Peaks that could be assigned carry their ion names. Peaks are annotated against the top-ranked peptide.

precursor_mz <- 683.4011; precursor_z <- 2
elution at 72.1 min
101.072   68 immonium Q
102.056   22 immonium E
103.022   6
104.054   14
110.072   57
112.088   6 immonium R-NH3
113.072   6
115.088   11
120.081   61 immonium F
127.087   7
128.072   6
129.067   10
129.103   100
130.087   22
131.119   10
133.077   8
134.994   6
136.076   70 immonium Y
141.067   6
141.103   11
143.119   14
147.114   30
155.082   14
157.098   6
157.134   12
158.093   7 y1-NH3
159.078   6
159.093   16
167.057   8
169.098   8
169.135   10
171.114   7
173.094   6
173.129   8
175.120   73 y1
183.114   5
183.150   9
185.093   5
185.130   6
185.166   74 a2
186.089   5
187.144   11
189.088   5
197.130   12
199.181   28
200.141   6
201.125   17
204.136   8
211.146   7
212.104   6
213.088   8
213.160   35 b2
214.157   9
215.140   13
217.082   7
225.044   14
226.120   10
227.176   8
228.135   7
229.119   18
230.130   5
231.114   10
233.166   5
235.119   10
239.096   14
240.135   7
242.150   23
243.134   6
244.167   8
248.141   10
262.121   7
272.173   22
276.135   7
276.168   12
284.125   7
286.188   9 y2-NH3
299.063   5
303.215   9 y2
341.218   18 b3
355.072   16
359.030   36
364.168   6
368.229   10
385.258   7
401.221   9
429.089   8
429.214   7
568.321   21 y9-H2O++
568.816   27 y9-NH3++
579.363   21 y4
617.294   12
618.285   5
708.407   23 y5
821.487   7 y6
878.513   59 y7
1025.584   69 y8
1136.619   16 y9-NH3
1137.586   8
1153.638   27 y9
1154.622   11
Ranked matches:
1. VLQFGLEYLKR (prob. 99%)
Chemical formula: C65H104N16O16 | Monoisotopic mass: 1364.7816 Da | Share of listed intensity explained: 43% | Cleavages seen: 8 of 10 | From protein: DUF2024 domain-containing protein (KsCSTR_01400, Q1PV11) | Taxon: Kuenenia stuttgartiensis

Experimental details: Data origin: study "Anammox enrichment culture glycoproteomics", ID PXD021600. The study covers Candidatus Kuenenia stuttgartensis and Candidatus Brocadia sapporoensis. The sample: material: enrichment culture biomass. Peptides were generated by digestion with trypsin. Spectra were acquired by HCD fragmentation; the instrument was Q Exactive.